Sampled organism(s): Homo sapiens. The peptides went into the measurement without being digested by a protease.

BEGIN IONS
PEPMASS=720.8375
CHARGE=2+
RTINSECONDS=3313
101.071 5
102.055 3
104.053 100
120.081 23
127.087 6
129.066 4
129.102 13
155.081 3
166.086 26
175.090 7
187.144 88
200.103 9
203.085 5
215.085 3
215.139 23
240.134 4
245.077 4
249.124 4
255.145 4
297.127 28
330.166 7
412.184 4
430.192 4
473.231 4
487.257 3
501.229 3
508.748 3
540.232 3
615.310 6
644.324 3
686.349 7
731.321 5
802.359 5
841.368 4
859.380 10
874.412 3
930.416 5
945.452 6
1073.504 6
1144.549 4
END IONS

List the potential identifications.
TIDEKGTEAAGAMF (99%)

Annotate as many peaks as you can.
[(101.071, "internal AG-CO"), (102.055, "imm. E"), (104.053, "imm. M"), (120.081, "imm. F"), (129.066, "internal AG"), (166.086, "y1"), (175.090, "internal AM-CO"), (187.144, "a2"), (200.103, "internal AAG"), (203.085, "internal AM"), (215.139, "b2"), (245.077, "internal DE"), (297.127, "y2"), (330.166, "b3"), (430.192, "internal DEKG"), (473.231, "b9^2"), (508.748, "b10^2"), (644.324, "b6"), (874.412, "b8"), (945.452, "b9"), (1073.504, "b11"), (1144.549, "b12")]

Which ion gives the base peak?
m/z 104.053: imm. M, the immonium ion of methionine.